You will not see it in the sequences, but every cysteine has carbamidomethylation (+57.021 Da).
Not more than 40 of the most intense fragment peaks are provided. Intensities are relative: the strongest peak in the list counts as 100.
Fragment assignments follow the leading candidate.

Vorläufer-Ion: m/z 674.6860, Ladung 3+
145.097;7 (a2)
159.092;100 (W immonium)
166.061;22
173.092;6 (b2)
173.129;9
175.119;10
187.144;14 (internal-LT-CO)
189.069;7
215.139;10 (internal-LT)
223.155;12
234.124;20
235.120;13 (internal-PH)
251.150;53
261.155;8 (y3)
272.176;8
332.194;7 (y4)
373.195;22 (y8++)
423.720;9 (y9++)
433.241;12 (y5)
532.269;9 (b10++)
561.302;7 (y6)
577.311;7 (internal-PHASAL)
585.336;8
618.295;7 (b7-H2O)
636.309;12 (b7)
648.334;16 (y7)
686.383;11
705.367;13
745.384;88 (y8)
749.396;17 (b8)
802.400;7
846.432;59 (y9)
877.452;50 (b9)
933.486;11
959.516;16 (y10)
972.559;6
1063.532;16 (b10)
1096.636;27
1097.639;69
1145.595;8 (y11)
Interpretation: TAPHASALQWLTPSQTAGGK
Confidence: 99%
Close rivals: none
Mods: none
Theoretical neutral mass: 2021.0330 Da
Error: +1.5 ppm
Explained intensity: 64%
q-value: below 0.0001
Source protein: Aminopeptidase N (MXAN_5137, Q1D232)
Protein's organism: Myxococcus xanthus
Measured neutral mass: 2021.036 Da
Stretches of unproven order: T1-A2, P3-A7, G18-K20

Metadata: Origin (species): Myxococcus xanthus DK 1622. Experimental condition: strain: DK1622 derivative. Protease used: trypsin. Source instrument: Q Exactive.